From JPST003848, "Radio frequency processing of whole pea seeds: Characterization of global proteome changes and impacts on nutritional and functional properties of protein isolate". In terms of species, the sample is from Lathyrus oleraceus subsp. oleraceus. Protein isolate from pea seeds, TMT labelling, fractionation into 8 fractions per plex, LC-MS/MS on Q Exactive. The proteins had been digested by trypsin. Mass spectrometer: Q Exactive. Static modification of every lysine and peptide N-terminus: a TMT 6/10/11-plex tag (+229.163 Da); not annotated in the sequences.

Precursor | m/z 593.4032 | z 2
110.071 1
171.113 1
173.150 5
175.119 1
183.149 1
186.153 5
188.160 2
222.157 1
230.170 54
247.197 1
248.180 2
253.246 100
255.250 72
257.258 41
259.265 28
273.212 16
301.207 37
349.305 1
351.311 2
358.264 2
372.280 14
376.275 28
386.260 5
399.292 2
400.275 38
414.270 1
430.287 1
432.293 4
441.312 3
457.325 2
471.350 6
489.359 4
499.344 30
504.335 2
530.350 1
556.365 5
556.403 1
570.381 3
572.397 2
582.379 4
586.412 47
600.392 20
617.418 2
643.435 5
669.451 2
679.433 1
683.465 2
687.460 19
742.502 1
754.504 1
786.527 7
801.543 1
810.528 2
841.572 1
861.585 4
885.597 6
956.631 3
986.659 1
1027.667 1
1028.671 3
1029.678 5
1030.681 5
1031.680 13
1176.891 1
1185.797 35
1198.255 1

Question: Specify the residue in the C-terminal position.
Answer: Lysine, K.

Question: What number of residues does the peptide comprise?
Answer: It has 7 residues.

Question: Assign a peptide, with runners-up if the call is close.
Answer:
* AVVTPLK (firm)

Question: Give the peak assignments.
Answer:
230.170 → cleaved tag
586.412 → y3
400.275 → b2
301.207 → b1
1185.797 → prec
499.344 → b3
376.275 → y1
600.392 → b4
687.460 → y4
273.212 → a1
372.280 → a2
786.527 → y5
471.350 → a3
885.597 → y6
489.359 → y2
582.379 → b4-H2O
572.397 → a4
810.528 → b6
358.264 → y1-H2O
669.451 → y4-H2O
679.433 → b5-H2O

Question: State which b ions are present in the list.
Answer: b1, b2, b3, b4 and b6.

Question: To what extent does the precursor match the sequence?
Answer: +1.7 ppm, based on a calculated m/z of 593.4022.